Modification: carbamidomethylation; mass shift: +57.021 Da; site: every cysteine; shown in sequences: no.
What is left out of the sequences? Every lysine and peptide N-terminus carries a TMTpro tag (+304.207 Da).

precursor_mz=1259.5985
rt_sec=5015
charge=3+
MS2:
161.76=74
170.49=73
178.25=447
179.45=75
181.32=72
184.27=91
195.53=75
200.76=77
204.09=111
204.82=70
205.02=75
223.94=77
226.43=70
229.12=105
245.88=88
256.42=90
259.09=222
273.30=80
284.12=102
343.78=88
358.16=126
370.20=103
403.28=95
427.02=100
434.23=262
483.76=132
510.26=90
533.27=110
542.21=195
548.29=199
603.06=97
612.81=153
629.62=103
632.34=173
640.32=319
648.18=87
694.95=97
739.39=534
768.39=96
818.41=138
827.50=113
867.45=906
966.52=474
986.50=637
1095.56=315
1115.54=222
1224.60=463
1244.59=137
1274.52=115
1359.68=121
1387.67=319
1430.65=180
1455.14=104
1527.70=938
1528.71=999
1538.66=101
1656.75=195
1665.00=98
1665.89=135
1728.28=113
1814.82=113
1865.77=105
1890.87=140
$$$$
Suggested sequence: DGYVQVEEYIADLYSAEPGEEEPAWVQTER
Match confidence: 99%
Also possible: nothing close
Modifications: only the fixed ones
Elemental formula: C162[13C]7H247N37[15N]2O59
Monoisotopic mass: 3775.7702 Da
Error: +0.9 ppm
Intensity explained: 65%
Cleavages seen: 17 of 29
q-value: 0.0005
Protein match: Reticulocalbin-3 (RCN3, Q96D15)
Location: 217-246
Species: Homo sapiens
Observed mass: 3775.774 Da
Order not fixed by the main ion series: D1-Y3, I10-Y14, S15-A16, G19-E20, P23-A24, Q27-R30
Assignments: internal VE 229.12; internal EE 259.09; internal EPG 284.12; internal VEE 358.16; y4 533.27; internal PGEEE 542.21; y5 632.34; b3 640.32; b4 739.39; y6 818.41; b5 867.45; b6 966.52; y8 986.50; b7 1095.56; y9 1115.54; b8 1224.60; y10 1244.59; a9 1359.68; b9 1387.67; y12 1430.65; y13 1527.70; y13 iso1 1528.71; y14 1656.75; y16 1814.82

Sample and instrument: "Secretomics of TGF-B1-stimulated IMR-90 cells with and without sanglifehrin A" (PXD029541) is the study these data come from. In terms of species, the sample is from Homo sapiens. The digesting enzyme was trypsin.